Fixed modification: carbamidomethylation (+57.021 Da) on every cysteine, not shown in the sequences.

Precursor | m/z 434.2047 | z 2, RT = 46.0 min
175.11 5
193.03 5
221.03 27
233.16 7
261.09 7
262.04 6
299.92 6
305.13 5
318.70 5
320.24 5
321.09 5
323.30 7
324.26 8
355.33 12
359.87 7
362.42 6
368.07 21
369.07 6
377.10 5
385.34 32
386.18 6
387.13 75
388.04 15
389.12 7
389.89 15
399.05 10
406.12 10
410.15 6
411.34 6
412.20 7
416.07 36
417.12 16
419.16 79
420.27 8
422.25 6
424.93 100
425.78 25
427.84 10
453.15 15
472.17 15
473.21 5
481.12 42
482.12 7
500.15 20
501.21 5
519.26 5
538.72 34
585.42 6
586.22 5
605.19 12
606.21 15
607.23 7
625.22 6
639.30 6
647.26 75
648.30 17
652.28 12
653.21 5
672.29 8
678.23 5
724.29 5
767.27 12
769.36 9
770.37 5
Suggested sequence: GM[Dioxidation]FLPDR
ID confidence: 0.85
Could also be: -
Modified residues: dioxidation on M2
Mass error: -0.9 ppm
Explained intensity: 44%
Bond coverage: 5 of 6
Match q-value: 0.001
Protein's organism: Escherichia coli
Residues whose order the peaks leave open: P5-D6
Assigned peaks: 175.11: y1 | 387.13: y3 | 500.15: y4 | 647.26: y5 | 406.12: y6++ | 221.03: b2 | 368.07: b3 | 481.12: b4 | 193.03: a2 | 453.15: a4 | 424.93: precursor-H2O++ | 388.04: y3 isotope | 501.21: y4 isotope | 648.30: y5 isotope

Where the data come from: Sampled organism(s): Escherichia coli. Recorded for this sample: method: C18 nanoLC, Orbitrap Fusion Lumos, positive mode, DDA CID. Protease for the digest: trypsin. Fragmentation technique: CID. Fragments were measured at unit resolution, so match them within 0.5 m/z.